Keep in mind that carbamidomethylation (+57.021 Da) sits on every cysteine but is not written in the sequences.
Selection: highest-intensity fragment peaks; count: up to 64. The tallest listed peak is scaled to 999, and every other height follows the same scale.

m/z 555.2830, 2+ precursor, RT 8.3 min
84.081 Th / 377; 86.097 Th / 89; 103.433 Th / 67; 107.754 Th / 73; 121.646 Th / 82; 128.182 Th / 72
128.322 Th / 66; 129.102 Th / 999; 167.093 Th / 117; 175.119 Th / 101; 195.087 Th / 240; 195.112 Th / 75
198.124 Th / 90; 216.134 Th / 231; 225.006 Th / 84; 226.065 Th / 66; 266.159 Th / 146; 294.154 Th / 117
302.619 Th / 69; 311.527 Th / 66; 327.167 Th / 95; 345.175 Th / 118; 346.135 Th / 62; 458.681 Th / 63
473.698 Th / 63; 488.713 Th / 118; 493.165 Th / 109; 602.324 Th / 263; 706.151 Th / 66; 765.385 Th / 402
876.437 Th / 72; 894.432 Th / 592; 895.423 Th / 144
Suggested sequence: SKEYAEINR (99%)
Precursor error: +0.1 ppm; Cleavages seen: 4 of 8; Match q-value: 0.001; Source protein: Uncharacterized protein (ASPBRDRAFT_193969, A0A1L9UUE7); Protein positions: 1068-1076
Peak labels: 84.081 -> immonium K-NH3, 86.097 -> immonium L/I, 175.119 -> y1, 198.124 -> b2-H2O, 216.134 -> b2, 327.167 -> b3-H2O, 345.175 -> b3, 602.324 -> y5, 765.385 -> y6, 894.432 -> y7

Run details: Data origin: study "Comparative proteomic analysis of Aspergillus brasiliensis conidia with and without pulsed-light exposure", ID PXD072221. This one is from Aspergillus brasiliensis CBS 101740. The sample: strain: CBS 101740; material: conidia; treatment: untreated control; dose: 0 J/cm2. Proteins were cut into peptides with trypsin. The mass spectrometer was Q Exactive HF.